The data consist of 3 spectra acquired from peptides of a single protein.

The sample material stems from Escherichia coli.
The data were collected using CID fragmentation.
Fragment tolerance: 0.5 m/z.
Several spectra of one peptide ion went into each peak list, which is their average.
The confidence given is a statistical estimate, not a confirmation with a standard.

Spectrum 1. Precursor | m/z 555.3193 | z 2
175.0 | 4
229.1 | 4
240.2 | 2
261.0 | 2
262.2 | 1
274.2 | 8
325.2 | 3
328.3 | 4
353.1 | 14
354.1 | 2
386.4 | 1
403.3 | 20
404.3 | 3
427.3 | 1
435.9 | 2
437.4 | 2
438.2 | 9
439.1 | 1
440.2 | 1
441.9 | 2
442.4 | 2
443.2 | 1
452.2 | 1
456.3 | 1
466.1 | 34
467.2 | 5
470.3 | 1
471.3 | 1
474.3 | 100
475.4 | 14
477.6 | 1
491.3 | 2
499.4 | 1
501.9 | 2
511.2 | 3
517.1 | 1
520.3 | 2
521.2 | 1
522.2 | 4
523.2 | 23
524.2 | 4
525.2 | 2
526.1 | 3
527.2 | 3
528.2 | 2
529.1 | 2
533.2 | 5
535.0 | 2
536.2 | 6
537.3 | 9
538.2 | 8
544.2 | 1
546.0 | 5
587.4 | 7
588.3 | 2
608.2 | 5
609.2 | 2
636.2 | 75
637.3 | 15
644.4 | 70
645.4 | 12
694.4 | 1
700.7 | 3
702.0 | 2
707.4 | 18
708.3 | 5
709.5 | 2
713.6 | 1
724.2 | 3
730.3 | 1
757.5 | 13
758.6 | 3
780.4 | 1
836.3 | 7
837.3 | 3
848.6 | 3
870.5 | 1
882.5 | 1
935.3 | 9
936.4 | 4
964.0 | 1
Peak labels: 175.0 [y(1)]; 274.2 [y(2)]; 403.3 [y(3)]; 474.3 [y(4)]; 587.4 [y(5)]; 644.4 [y(6)]; 757.5 [y(7)]; 353.1 [b(3)]; 466.1 [b(4)]; 523.2 [b(5)]; 636.2 [b(6)]; 707.4 [b(7)]; 836.3 [b(8)]; 935.3 [b(9)]; 325.2 [a(3)]; 438.2 [a(4)]; 354.1 [b(3) iso1]; 404.3 [y(3) iso1]; 467.2 [b(4) iso1]; 475.4 [y(4) iso1]; 524.2 [b(5) iso1]; 588.3 [y(5) iso1]; 637.3 [b(6) iso1]; 645.4 [y(6) iso1]; 708.3 [b(7) iso1]; 758.6 [y(7) iso1]; 837.3 [b(8) iso1]; 936.4 [b(9) iso1]
Assignment: Q[Gln->pyro-Glu]QIIGLAEVR (0.99)

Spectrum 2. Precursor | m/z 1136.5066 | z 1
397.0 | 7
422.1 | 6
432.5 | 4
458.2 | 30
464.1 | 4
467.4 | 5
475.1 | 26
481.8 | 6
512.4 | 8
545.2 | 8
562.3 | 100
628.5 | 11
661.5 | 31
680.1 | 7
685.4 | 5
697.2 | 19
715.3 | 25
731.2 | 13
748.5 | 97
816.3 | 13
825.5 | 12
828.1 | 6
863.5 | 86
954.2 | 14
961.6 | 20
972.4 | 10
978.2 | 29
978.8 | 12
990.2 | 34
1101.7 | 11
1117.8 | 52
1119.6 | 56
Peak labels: 475.1 [y(4)]; 562.3 [y(5)]; 661.5 [y(6)]; 748.5 [y(7)]; 863.5 [y(8)]; 990.2 [b(10)]; 715.3 [b(8)-H2O]; 972.4 [b(10)-H2O]; 458.2 [b(5)-H2O or y(4)-NH3]; 1119.6 [precursor-NH3]
Assignment: SADDSVSAQEK (0.99)

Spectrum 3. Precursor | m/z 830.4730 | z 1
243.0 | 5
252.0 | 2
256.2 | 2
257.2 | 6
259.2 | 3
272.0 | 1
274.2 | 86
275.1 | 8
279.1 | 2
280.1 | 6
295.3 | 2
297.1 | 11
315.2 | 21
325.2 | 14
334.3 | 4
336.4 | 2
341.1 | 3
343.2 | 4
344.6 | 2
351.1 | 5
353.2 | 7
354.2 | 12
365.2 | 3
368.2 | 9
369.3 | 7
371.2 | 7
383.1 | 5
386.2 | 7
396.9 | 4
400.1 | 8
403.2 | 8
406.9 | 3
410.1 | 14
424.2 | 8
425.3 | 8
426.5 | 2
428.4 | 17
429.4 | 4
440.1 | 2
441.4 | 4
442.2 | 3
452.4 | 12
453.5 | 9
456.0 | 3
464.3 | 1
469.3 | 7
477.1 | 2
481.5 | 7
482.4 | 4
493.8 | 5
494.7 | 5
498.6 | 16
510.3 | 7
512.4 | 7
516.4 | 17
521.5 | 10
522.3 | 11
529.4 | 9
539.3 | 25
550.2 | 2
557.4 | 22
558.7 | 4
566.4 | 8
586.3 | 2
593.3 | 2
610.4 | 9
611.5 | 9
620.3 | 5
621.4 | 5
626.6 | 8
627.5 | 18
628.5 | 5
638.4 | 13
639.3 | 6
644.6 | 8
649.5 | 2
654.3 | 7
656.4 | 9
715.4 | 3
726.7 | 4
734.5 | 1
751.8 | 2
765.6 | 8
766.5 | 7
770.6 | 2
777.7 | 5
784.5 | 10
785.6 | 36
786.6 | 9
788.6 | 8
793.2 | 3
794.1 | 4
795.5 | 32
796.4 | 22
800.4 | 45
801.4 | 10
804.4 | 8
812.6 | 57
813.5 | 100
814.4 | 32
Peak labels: 274.2 [y(2)]; 516.4 [y(4)]; 315.2 [b(3)]; 428.4 [b(4)]; 557.4 [b(5)]; 656.4 [b(6)]; 539.3 [b(5)-H2O]; 638.4 [b(6)-H2O]; 529.4 [a(5)]; 812.6 [precursor-H2O]; 813.5 [precursor-NH3]; 429.4 [b(4) iso1]; 639.3 [b(6)-H2O iso1]
Assignment: SVQIEVR (0.99)

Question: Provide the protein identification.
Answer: Translation initiation factor IF-2 (infB, P0A705).

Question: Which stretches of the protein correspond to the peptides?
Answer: SADDSVSAQEK (32-42), SVQIEVR (80-86), QQIIGLAEVR (792-801).

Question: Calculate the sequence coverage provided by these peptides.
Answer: 3%, that is 28 of 890 residues.